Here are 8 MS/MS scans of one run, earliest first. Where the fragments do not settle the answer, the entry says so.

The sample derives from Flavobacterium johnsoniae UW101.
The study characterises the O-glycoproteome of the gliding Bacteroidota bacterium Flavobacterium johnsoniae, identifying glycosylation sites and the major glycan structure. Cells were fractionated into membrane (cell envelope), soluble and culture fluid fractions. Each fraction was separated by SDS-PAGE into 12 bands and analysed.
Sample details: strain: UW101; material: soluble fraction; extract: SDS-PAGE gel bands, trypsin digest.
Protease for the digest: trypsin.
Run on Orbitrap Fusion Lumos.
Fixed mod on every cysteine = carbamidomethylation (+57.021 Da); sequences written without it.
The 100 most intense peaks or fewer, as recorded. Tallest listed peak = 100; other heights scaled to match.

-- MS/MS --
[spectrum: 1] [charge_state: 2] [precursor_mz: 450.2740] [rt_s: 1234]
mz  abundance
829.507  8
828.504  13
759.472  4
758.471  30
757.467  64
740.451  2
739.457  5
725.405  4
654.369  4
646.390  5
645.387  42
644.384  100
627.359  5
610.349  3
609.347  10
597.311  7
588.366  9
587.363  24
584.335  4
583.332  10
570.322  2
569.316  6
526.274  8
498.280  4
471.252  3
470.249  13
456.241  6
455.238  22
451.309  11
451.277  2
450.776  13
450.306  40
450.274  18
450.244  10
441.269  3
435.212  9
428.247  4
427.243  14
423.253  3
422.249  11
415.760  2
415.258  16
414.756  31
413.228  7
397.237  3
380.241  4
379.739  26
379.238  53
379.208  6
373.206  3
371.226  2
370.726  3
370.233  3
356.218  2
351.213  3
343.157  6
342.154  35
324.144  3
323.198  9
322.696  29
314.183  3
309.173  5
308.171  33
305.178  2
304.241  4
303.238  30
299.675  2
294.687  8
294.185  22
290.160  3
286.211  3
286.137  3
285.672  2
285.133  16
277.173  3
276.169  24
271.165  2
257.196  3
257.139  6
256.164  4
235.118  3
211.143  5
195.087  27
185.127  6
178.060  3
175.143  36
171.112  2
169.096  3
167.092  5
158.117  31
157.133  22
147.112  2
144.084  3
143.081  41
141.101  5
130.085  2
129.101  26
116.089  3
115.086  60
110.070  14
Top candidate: AALGHFKK[+28.0313] - high, 90%
Peak assignments:
* 110.07 = imm(H)
* 115.09 = a2
* 116.09 = a2 iso1
* 143.08 = b2
* 144.08 = b2 iso1
* 157.13 = y1-H2O
* 158.12 = y1-NH3
* 167.09 = int. GH-CO
* 171.11 = int. LG
* 175.14 = y1
* 185.13 = int. AL
* 195.09 = int. GH
* 256.16 = b3
* 257.14 = int. HF-CO
* 276.17 = int. FK
* 277.17 = int. FK iso1
* 285.13 = int. HF
* 285.67 = y4-NH3²⁺
* 286.14 = int. HF iso1
* 286.21 = y2-NH3
* 294.19 = y4²⁺
* 294.69 = y4²⁺ iso1
* 303.24 = y2
* 304.24 = y2 iso1
* 308.17 = int. LGH
* 309.17 = int. LGH iso1
* 314.18 = y5-NH3²⁺
* 322.70 = y5²⁺
* 323.20 = y5²⁺ iso1
* 342.15 = int. GHF
* 343.16 = int. GHF iso1
* 370.73 = y6-NH3²⁺
* 371.23 = y6-NH3²⁺ iso1
* 379.21 = int. ALGH
* 379.24 = y6²⁺
* 379.74 = y6²⁺ iso1
* 380.24 = y6²⁺ iso2
* 413.23 = int. HFK
* 414.76 = y7²⁺
* 415.26 = y7²⁺ iso1
* 415.76 = y7²⁺ iso2
* 441.27 = parent-H2O²⁺
* 450.27 = parent²⁺
* 450.78 = parent²⁺ iso1
* 451.28 = parent²⁺ iso2
* 455.24 = int. LGHF
* 456.24 = int. LGHF iso1
* 470.25 = int. GHFK
* 471.25 = int. GHFK iso1
* 569.32 = a6
* 570.32 = a6 iso1
* 587.36 = y4
* 588.37 = y4 iso1
* 597.31 = b6
* 627.36 = y5-NH3
* 644.38 = y5
* 645.39 = y5 iso1
* 646.39 = y5 iso2
* 725.41 = b7
* 757.47 = y6
* 758.47 = y6 iso1
* 759.47 = y6 iso2
* 828.50 = y7
* 829.51 = y7 iso1

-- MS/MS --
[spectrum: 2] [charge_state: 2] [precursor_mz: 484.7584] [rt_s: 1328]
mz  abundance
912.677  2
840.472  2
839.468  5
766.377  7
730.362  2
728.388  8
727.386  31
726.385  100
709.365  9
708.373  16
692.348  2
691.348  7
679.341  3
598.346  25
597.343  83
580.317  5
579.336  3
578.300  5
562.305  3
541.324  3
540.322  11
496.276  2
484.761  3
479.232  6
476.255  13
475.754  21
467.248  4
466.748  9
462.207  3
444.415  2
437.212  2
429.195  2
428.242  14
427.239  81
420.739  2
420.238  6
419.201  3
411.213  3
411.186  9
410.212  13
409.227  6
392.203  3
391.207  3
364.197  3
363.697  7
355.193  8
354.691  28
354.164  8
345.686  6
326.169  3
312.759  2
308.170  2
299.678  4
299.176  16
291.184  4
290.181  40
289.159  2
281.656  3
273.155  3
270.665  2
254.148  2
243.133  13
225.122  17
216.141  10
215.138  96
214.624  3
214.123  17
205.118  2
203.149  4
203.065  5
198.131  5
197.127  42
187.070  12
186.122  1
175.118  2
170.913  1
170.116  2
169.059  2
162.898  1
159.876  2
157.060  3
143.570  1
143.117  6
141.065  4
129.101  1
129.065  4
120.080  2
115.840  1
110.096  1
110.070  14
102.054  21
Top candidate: ELEGIHSR[+28.0313] - high, 90%
Peak assignments:
* 102.05 = a1
* 110.07 = imm(H)
* 169.06 = int. EG-H2O
* 186.12 = y1-NH3
* 187.07 = int. EG
* 203.15 = y1
* 215.14 = a2
* 216.14 = a2 iso1
* 225.12 = b2-H2O
* 243.13 = b2
* 270.67 = y4²⁺
* 273.16 = y2-NH3
* 290.18 = y2
* 291.18 = y2 iso1
* 299.18 = y5²⁺
* 299.68 = y5²⁺ iso1
* 308.17 = int. GIH
* 354.16 = b3-H2O
* 354.69 = y6-H2O²⁺
* 355.19 = y6-H2O²⁺ iso1
* 363.70 = y6²⁺
* 364.20 = y6²⁺ iso1
* 409.23 = y3-H2O
* 410.21 = y3-NH3
* 411.19 = b4-H2O
* 411.21 = y3-NH3 iso1
* 420.24 = y7²⁺
* 420.74 = y7²⁺ iso1
* 427.24 = y3
* 428.24 = y3 iso1
* 429.20 = b4
* 437.21 = int. EGIH
* 475.75 = parent-H2O²⁺
* 476.26 = parent-H2O²⁺ iso1
* 484.76 = parent²⁺
* 540.32 = y4
* 541.32 = y4 iso1
* 579.34 = y5-H2O
* 580.32 = y5-NH3
* 597.34 = y5
* 598.35 = y5 iso1
* 679.34 = b6
* 708.37 = y6-H2O
* 709.37 = y6-NH3
* 726.39 = y6
* 727.39 = y6 iso1
* 728.39 = y6 iso2
* 839.47 = y7
* 840.47 = y7 iso1

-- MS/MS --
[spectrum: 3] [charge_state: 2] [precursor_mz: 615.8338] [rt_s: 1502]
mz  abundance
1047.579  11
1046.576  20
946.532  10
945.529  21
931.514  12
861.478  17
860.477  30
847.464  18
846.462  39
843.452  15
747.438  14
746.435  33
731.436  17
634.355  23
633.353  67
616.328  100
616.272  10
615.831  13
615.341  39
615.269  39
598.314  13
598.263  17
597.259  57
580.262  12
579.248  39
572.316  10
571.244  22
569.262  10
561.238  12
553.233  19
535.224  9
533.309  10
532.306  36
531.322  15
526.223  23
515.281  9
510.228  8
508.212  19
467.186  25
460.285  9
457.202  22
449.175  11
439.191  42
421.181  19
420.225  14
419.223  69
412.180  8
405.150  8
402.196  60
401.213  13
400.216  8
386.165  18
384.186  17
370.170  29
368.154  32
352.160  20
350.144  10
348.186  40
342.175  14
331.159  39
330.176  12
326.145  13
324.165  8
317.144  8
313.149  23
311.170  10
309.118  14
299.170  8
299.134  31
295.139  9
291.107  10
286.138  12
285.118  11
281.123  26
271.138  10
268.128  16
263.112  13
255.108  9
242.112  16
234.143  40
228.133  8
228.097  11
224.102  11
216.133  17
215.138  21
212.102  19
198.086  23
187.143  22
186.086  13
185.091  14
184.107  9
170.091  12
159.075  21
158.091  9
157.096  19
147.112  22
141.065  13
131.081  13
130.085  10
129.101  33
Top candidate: SPTVDSIAGQKK - high, 90%
Peak assignments:
* 129.10 = y1-H2O
* 130.09 = y1-NH3
* 147.11 = y1
* 157.10 = a2
* 185.09 = b2
* 268.13 = b3-H2O
* 286.14 = b3
* 460.29 = y4
* 515.28 = y10-NH3²⁺
* 531.32 = y5
* 572.32 = y11²⁺
* 615.83 = parent²⁺
* 731.44 = y7
* 846.46 = y8
* 847.46 = y8 iso1
* 945.53 = y9
* 946.53 = y9 iso1
* 1046.58 = y10
* 1047.58 = y10 iso1

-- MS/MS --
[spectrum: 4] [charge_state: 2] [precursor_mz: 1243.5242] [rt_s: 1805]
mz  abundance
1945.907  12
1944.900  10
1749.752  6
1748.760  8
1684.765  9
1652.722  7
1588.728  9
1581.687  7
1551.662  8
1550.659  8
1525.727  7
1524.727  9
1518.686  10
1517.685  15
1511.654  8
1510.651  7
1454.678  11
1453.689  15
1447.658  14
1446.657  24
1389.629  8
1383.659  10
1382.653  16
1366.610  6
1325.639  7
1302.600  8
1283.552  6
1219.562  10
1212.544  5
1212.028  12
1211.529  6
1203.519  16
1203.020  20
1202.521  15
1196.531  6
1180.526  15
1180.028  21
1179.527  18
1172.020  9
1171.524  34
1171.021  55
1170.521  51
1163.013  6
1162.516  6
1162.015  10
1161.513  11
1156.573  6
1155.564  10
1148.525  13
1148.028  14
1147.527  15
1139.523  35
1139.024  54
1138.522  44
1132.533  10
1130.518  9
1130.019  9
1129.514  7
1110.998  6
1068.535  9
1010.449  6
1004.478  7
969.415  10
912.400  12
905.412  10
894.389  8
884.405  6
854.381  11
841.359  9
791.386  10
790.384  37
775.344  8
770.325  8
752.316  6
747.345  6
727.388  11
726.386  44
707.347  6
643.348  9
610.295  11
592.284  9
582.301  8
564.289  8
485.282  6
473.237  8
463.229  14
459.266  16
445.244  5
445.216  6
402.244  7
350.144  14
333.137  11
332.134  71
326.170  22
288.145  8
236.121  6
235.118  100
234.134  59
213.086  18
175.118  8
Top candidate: HPDLFCAAGSM[+15.9949]SGAVDM[+31.9898]GTMLNR - low, 55% / HPDLFCAAGSM[+15.9949]SGAVDMGTM[+31.9898]LNR - very low, 30%
Same sequence; the site is what is uncertain.
Peak assignments (top candidate):
* 175.12 = y1
* 235.12 = b2
* 236.12 = b2 iso1
* 326.17 = int. PDL
* 332.13 = b3-H2O
* 333.14 = b3-H2O iso1
* 350.14 = b3
* 402.24 = y3
* 445.22 = b4-H2O
* 463.23 = b4
* 473.24 = int. PDLF
* 582.30 = a5
* 592.28 = b5-H2O
* 610.30 = b5
* 752.32 = b6-H2O
* 770.33 = b6
* 841.36 = b7
* 854.38 = y7
* 884.41 = a8
* 894.39 = b8-H2O
* 912.40 = b8
* 969.42 = b9
* 1196.53 = y11
* 1211.53 = parent-CH4SO²⁺
* 1212.03 = parent-CH4SO²⁺ iso1
* 1366.61 = y13-CH4SO
* 1510.65 = y15-CH4SO
* 1511.65 = y15-CH4SO iso1
* 1581.69 = y16-CH4SO
* 1652.72 = y17-CH4SO

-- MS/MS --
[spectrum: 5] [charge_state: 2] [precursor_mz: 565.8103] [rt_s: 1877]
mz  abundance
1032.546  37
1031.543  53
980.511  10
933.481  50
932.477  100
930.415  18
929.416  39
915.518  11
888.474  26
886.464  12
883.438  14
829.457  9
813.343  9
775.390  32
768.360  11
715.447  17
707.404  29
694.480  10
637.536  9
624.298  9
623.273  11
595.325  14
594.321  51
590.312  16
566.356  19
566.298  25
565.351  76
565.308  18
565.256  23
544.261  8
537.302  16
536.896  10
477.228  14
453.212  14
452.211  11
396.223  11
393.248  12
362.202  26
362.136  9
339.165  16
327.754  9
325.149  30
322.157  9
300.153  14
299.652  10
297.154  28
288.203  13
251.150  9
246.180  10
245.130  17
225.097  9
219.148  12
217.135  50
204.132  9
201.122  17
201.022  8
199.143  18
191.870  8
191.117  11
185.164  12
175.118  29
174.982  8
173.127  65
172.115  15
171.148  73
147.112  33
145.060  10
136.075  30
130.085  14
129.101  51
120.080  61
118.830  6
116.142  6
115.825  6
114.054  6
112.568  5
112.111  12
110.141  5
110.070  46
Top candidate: VVD[-18.0106]GALGGSFVK - high, 85%
Peak assignments:
* 120.08 = imm(F)
* 129.10 = y1-H2O
* 130.09 = y1-NH3
* 147.11 = y1
* 171.15 = a2
* 199.14 = b2
* 246.18 = y2
* 325.15 = int. VD[-18.0106]GA
* 339.17 = int. D[-18.0106]GAL
* 393.25 = y3
* 537.30 = b6
* 594.32 = b7
* 595.33 = b7 iso1
* 707.40 = y7
* 932.48 = y10
* 933.48 = y10 iso1
* 1031.54 = y11
* 1032.55 = y11 iso1

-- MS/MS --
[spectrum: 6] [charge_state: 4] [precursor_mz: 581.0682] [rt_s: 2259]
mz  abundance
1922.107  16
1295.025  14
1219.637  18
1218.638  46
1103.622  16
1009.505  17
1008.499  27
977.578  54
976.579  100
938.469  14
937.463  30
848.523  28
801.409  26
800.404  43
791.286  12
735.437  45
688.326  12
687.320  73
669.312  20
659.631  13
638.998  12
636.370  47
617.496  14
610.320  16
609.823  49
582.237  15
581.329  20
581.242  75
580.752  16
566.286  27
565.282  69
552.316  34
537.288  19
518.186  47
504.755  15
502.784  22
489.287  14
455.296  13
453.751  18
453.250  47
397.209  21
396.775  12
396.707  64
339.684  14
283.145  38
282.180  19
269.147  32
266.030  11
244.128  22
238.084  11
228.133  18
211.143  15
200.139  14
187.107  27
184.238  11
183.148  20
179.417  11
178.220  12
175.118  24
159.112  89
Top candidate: DRVGHINLVVPIAHIW[+15.9949]YFR - moderate, 70%
Peak assignments:
* 175.12 = y1
* 183.15 = int. PI-CO
* 200.14 = int. IN-CO
* 211.14 = int. PI
* 228.13 = int. IN
* 282.18 = int. PIA
* 283.15 = b5²⁺
* 339.68 = b6²⁺
* 396.71 = b7²⁺
* 397.21 = b7²⁺ iso1
* 453.25 = b8²⁺
* 453.75 = b8²⁺ iso1
* 502.78 = b9²⁺
* 504.76 = y7²⁺
* 537.29 = a5
* 552.32 = b10²⁺
* 565.28 = b5
* 566.29 = b5 iso1
* 609.82 = y9²⁺
* 610.32 = y9²⁺ iso1
* 669.31 = y4-H2O
* 687.32 = y4
* 688.33 = y4 iso1
* 800.40 = y5
* 801.41 = y5 iso1
* 937.46 = y6
* 938.47 = y6 iso1
* 1008.50 = y7
* 1009.51 = y7 iso1
* 1103.62 = b10
* 1218.64 = y9
* 1219.64 = y9 iso1

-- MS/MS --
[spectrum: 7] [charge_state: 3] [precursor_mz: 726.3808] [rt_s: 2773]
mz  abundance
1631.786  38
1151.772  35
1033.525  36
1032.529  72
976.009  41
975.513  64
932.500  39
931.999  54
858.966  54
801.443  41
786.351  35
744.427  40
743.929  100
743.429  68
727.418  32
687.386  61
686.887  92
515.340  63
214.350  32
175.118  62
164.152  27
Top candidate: LNSFN[+0.9840]DLGLLCVTVDALRR - low, 55%
Peak assignments:
* 175.12 = y1
* 515.34 = y4
* 686.89 = y12²⁺
* 687.39 = y12²⁺ iso1
* 743.43 = y13²⁺
* 743.93 = y13²⁺ iso1
* 744.43 = y13²⁺ iso2
* 932.00 = y16²⁺
* 932.50 = y16²⁺ iso1
* 975.51 = y17²⁺
* 976.01 = y17²⁺ iso1
* 1032.53 = y18²⁺

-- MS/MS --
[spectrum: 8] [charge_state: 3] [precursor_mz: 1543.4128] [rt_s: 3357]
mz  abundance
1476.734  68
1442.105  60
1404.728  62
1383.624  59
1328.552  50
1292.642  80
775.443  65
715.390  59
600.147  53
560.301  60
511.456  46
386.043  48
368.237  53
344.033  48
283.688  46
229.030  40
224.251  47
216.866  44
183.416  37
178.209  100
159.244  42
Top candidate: FFHGLLQ[+0.9840]EGVYIAPSAYETWFITDALTYEDLDFTINAIDK - very low, 30% / FFHGLLQEGVYIAPSAYETWFITDALTYEDLDFTINAIDK as its M+1 isotope - very low, 30%
A deamidated peptide is hard to tell from a heavier isotope of the unmodified one.
Peak assignments (top candidate):
* 560.30 = y5
* 715.39 = b6
* 1292.64 = b11
* 1476.73 = b13